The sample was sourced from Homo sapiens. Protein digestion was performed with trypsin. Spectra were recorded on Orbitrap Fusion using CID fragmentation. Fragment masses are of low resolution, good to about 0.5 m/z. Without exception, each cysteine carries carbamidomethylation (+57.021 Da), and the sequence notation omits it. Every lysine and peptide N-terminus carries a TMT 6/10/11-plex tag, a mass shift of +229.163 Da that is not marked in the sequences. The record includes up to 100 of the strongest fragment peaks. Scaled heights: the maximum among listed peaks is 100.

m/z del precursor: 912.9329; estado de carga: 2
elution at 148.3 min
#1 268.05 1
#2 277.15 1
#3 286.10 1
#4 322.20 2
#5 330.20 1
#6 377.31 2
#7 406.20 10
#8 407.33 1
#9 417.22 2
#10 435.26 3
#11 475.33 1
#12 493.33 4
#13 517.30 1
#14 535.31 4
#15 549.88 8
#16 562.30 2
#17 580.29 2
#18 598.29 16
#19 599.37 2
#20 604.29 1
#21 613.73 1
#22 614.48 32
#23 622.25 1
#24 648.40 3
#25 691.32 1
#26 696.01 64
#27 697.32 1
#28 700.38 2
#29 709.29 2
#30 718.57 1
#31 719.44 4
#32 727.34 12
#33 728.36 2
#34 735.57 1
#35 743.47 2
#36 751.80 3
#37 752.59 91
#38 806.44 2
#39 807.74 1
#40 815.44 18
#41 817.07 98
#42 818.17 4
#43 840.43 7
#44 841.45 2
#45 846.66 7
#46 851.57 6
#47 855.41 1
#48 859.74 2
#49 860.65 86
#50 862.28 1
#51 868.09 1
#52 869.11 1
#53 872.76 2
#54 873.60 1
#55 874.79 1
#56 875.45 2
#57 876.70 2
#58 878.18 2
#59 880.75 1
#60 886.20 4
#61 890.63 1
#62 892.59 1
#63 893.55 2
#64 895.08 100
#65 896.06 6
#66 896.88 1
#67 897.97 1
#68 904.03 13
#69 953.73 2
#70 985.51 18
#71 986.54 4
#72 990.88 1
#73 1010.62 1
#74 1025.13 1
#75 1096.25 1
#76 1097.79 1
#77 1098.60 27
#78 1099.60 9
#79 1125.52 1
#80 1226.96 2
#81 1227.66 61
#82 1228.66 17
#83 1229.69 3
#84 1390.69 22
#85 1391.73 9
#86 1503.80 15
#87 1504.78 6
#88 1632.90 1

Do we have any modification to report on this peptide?
No modification to report.

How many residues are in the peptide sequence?
13 amino acid residues.

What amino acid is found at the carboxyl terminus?
Serine (S)

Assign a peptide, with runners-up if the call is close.
#1 FCYDVALEYLESS: 99%

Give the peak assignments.
ion	m/z
y4	435.26
y5-H2O	580.29
y5	598.29
y5 isotope	599.37
b3	700.38
y6	727.34
y6 isotope	728.36
b4	815.44
y7	840.43
y7 isotope	841.45
y8-H2O	893.55
parent-H2O++	904.03
b6	985.51
b6 isotope	986.54
b7	1098.60
b7 isotope	1099.60
b8	1227.66
b8 isotope	1228.66
b9	1390.69
b9 isotope	1391.73
b10	1503.80
b10 isotope	1504.78

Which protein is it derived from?
Receptor-type tyrosine-protein phosphatase kappa (PTPRK, Q15262), residues 1427 to 1439.